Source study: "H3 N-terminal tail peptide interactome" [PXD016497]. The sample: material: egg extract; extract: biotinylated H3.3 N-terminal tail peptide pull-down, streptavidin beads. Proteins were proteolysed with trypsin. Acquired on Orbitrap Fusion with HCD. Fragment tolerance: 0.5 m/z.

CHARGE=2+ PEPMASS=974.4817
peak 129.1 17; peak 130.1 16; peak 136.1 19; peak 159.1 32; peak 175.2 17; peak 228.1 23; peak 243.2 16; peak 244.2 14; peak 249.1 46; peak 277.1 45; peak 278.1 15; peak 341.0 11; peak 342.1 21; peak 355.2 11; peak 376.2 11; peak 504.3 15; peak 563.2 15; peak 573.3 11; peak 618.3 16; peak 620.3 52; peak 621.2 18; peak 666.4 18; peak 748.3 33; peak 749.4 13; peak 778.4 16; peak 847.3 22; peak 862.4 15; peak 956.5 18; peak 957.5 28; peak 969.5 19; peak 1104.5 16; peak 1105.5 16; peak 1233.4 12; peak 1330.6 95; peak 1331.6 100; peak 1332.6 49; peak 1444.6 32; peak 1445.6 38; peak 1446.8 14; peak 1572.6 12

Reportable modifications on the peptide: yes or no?
None.

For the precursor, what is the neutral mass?
1946.949 Da; that is (m/z − 1.00728) times 2.

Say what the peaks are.
175.2 -> y1; 249.1 -> a2; 277.1 -> b2; 376.2 -> b3; 504.3 -> b4; 563.2 -> y4; 618.3 -> b5; 620.3 -> y5; 621.2 -> y5 isotope; 748.3 -> y6; 749.4 -> y6 isotope; 847.3 -> y7; 1104.5 -> y9; 1233.4 -> y10; 1330.6 -> y11; 1444.6 -> y12; 1572.6 -> y13

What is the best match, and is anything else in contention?
YIVQNPEQEVQGPYQR (firm)